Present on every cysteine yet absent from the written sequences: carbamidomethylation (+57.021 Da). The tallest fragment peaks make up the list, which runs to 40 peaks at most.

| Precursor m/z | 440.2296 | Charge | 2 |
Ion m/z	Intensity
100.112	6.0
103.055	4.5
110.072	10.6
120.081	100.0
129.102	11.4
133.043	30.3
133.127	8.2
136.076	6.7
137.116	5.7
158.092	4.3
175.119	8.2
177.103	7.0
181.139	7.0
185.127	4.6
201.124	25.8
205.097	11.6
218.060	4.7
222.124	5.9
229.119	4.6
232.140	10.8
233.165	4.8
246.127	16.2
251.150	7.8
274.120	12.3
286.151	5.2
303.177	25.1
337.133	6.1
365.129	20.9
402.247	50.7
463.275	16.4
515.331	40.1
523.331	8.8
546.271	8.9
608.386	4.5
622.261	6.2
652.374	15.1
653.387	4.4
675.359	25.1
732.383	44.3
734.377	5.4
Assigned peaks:
ion	m/z
Imm-F	120.081
y4	402.247
y7	732.383
y5	515.331
Imm-C(cam)	133.043
y3	303.177
y6	675.359
b3	365.129
b2	205.097
y2	232.140
y1	175.119
a2	177.103
a3	337.133
y3-17	286.151
int GC	218.060
y1-17	158.092
Possible sequences:
* FGCLVAGR (prob. 99%)
Modifications: only the fixed ones | Chemical formula: C38H62N12O10S | Calculated monoisotopic mass: 878.4433 Da | Mass error: +1.6 ppm | Share of listed intensity explained: 65% | Cleavages seen: 7 of 7 | Source protein: Protein Hikeshi (HIKESHI, Q53FT3) | Protein positions: 2-9 | Observed mass: 878.445 Da | Stretches of unproven order: none

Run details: Species: Homo sapiens. The digest was prepared with trypsin. MS/MS fragmentation: HCD.